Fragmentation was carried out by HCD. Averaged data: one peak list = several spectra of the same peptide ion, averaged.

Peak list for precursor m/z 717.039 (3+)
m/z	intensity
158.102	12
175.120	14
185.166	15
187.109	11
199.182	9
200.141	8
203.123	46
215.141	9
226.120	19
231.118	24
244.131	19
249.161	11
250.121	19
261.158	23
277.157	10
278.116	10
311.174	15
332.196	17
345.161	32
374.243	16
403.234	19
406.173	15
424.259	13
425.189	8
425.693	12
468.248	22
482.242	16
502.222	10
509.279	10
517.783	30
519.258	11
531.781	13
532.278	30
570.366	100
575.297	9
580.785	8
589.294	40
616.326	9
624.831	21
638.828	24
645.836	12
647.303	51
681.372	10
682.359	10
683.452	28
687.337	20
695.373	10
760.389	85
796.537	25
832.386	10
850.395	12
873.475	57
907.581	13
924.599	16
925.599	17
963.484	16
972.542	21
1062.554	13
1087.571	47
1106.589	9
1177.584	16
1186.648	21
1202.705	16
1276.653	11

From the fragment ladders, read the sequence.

The precursor is at m/z 717.039, its charge is 3+, and its neutral mass is 2148.095 Da.

y series, read from the C-terminus, beginning at water plus a proton (19.018):
y2 261.158: +242.140 = perhaps E + L/I, or K + N (order unknown)
y3 332.196: +71.038 = A
y4 403.234: +71.038 = A
y5 532.278: +129.044 = E
y6 647.303: +115.025 = D
y7 760.389: +113.086 = L/I
y8 873.475: +113.086 = L/I
y9 972.542: +99.067 = V
y10 1087.571: +115.029 = D
y11 1186.648: +99.077 = V
What is left from the last y ion to MH+: 962.45 = an unresolved gap

Starting from a proton (1.007), the b series reads from the N-terminus:
b2 244.131: +243.124 = perhaps D + K, or R + S (order unknown)
b4 502.222: +258.091 = perhaps E + E
b6 687.337: +185.115 = perhaps G + K (order unknown)
b7 850.395: +163.058 = Y
b8 963.484: +113.089 = L/I
b9 1062.554: +99.070 = V
b10 1177.584: +115.030 = D
b11 1276.653: +99.069 = V

What the steps support is (243.124 Da)(258.091 Da)(185.115 Da)YLVDVLLDEAA(242.140 Da); they leave the rest open. L = Leu or Ile.

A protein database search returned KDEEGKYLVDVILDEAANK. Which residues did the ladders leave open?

KD weighs 243.122, for the gap of 243.124.
EE weighs 258.085, for the gap of 258.091.
GK weighs 185.116, for the gap of 185.115.
NK weighs 242.138, for the gap of 242.140.
The whole peptide comes to 2148.095 Da, against 2148.095 measured.

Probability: 99%
Annotation: 261.158 -> y2 | 332.196 -> y3 | 403.234 -> y4 | 532.278 -> y5 | 647.303 -> y6 | 760.389 -> y7 | 873.475 -> y8 | 972.542 -> y9 | 1087.571 -> y10 | 1186.648 -> y11 | 244.131 -> b2 | 502.222 -> b4 | 687.337 -> b6 | 850.395 -> b7 | 963.484 -> b8 | 482.242 -> b8^2 | 1062.554 -> b9 | 531.781 -> b9^2 | 1177.584 -> b10 | 589.294 -> b10^2 | 1276.653 -> b11 | 638.828 -> b11^2 | 695.373 -> b12^2 | 226.120 -> b2-H2O | 832.386 -> b7-H2O | 580.785 -> b10-NH3^2 | 249.161 -> int YL-CO | 277.157 -> int YL